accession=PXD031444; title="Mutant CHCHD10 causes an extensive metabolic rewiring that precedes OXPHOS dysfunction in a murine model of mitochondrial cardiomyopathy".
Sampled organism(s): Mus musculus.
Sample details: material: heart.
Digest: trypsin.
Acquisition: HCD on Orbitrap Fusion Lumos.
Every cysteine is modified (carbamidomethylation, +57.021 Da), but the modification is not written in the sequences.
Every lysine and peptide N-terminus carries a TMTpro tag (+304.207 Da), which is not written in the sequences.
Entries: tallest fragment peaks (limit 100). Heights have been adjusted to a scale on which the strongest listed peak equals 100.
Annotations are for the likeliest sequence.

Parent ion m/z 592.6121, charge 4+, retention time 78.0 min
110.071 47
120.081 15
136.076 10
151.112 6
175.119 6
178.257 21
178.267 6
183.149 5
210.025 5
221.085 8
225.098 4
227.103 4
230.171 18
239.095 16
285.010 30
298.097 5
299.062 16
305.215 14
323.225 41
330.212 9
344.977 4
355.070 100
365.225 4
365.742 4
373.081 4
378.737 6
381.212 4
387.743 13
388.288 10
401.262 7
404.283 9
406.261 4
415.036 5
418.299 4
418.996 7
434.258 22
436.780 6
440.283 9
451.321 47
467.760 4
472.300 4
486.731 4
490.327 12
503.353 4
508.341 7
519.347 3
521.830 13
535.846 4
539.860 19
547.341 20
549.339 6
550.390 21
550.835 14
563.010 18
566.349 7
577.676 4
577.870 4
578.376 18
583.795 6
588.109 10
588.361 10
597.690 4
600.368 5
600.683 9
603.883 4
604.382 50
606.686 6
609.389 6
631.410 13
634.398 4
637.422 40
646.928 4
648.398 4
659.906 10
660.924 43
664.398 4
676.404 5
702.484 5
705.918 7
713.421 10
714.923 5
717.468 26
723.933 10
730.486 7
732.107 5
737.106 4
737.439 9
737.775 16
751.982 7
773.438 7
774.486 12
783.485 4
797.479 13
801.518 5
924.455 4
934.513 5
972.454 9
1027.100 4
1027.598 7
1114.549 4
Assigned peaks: 604.382 (b5++) | 451.321 (y1) | 110.071 (imm(H)) | 660.924 (b6++) | 637.422 (y3) | 717.468 (b7++) | 434.258 (b1) | 550.390 (y2) | 539.860 (b4++) | 305.215 (tag ion) | 797.479 (b8++) | 387.743 (y4++) | 490.327 (b3++) | 774.486 (y4) | 588.109 (prec-H2O++++) | 588.361 (prec-NH3++++) | 606.686 (b10+++) | 378.737 (y4-H2O++) | 934.513 (y5) | 467.760 (y5++) | 406.261 (a1) | 577.676 (b9+++)
First choice: EKLVELLCHSVK 98%
Elemental formula: C88[13C]21H186N20[15N]6O28S | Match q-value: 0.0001 | From protein: Podocalyxin (Podxl, Q9R0M4) | Residues: 319-330 | Taxon: Mus musculus | Precursor neutral mass: 2366.419 Da | Order not fixed by the main ion series: K2-L3